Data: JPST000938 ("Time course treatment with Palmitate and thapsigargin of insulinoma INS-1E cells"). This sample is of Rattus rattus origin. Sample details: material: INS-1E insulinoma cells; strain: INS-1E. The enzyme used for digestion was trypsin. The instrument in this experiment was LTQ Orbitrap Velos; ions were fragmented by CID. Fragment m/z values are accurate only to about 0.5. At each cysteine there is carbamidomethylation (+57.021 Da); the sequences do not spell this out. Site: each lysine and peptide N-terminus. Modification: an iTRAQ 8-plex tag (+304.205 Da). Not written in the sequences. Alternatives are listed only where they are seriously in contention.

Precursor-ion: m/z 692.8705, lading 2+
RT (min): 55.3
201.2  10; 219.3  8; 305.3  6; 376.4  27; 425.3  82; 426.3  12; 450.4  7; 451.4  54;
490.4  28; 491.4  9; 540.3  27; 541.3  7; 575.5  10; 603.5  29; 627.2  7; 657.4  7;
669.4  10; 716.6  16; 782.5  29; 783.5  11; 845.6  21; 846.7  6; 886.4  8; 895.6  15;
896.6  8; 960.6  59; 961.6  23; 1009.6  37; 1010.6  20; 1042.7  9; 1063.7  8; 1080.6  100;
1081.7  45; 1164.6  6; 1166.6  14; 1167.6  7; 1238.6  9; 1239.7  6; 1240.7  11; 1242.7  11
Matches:
  ANILEDSYR	99%
Chemical formula: C53[13C]7H97N16[15N]O20 | Intensity explained: 59% | Backbone bonds with an ion: 6 of 8 | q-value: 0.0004 | Precursor neutral mass: 1383.726 Da
What each peak is: 425.3: y3 +SYR, 540.3: y4 +D, 669.4: y5 +E, 782.5: y6 +L, 895.6: y7 +I, 1009.6: y8 +N, 376.4: b1 +A, 490.4: b2 +N, 603.5: b3 +I, 716.6: b4 +L, 845.6: b5 +E, 960.6: b6 +D, 575.5: a3, 426.3: y3 isotope, 491.4: b2 isotope, 541.3: y4 isotope, 783.5: y6 isotope, 846.7: b5 isotope, 896.6: y7 isotope, 961.6: b6 isotope, 1010.6: y8 isotope